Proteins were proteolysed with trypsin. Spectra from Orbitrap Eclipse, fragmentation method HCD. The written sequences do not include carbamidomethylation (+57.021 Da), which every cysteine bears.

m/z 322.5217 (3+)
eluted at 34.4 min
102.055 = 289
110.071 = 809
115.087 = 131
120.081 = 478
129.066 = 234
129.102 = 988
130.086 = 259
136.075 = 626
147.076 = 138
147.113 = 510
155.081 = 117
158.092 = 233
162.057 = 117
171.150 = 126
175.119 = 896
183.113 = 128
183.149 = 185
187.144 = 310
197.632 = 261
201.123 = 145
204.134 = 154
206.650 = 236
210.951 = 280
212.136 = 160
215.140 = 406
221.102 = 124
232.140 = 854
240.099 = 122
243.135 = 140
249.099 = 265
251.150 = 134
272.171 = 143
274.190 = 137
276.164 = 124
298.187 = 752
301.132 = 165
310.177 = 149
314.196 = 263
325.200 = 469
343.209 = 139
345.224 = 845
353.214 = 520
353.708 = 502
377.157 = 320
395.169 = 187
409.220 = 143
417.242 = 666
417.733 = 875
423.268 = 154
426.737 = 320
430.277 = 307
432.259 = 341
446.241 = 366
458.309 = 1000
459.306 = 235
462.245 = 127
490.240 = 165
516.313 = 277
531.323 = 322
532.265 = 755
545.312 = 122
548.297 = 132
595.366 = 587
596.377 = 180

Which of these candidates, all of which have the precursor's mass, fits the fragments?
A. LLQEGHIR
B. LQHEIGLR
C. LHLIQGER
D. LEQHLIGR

Final answer: D, LEQHLIGR. The number of matched b and y ions is 2 for A, 4 for B, 3 for C and 8 for D.

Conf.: 99%
Annotated peaks: 175.119 -> y1, 232.140 -> y2, 345.224 -> y3, 458.309 -> y4, 595.366 -> y5, 298.187 -> y5^2+, 426.737 -> y7^2+, 243.135 -> b2, 158.092 -> y1-17, 417.733 -> y7-18^2+, 490.240 -> b4-18, 215.140 -> a2, 377.157 -> internal-EQH-18, 395.169 -> internal-EQH, 102.055 -> Imm-E, 110.071 -> Imm-H